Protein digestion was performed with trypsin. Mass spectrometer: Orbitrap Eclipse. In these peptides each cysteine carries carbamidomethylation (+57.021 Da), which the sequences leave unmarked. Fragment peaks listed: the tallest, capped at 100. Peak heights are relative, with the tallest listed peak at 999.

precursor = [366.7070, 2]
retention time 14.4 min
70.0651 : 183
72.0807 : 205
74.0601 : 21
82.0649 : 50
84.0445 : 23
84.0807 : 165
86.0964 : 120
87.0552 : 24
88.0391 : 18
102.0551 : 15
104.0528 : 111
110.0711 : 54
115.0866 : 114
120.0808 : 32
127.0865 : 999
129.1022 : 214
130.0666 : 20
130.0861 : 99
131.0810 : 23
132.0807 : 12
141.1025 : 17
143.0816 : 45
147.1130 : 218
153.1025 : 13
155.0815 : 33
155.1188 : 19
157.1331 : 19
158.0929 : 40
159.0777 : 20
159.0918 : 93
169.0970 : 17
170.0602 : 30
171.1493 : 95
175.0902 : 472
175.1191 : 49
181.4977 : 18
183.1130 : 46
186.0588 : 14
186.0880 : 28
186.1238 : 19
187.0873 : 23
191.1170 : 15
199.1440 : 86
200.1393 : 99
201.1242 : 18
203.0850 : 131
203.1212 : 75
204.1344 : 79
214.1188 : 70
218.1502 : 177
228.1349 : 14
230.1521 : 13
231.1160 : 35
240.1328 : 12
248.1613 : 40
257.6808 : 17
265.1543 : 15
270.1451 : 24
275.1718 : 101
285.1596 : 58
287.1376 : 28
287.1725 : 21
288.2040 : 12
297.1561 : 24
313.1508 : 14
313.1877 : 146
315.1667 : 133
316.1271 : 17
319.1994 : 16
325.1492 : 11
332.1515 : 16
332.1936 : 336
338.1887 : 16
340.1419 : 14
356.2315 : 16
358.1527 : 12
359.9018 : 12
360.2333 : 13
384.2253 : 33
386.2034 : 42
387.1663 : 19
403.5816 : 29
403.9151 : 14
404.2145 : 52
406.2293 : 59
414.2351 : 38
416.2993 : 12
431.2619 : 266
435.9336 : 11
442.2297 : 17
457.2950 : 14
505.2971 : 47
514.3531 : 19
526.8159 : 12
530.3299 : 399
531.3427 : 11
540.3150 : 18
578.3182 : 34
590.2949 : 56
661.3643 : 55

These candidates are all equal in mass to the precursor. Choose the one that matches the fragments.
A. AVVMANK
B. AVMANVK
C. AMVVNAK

C. Compare the matched b and y ions: 3 for A, 3 for B and 7 for C.

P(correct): 0.99
Peaks accounted for: 175.0902: a2 | 530.3299: y5 | 332.1936: y3 | 431.2619: y4 | 147.1130: y1 | 129.1022: y1-18 | 72.0807: imm(V) | 218.1502: y2 | 84.0807: imm(K-17) | 313.1877: internal VVN | 315.1667: y3-17 | 203.0850: b2 | 104.0528: imm(M) | 130.0861: y1-17 | 200.1393: y2-18 | 661.3643: y6 | 414.2351: y4-17 | 384.2253: internal VVNA | 87.0552: imm(N) | 201.1242: y2-17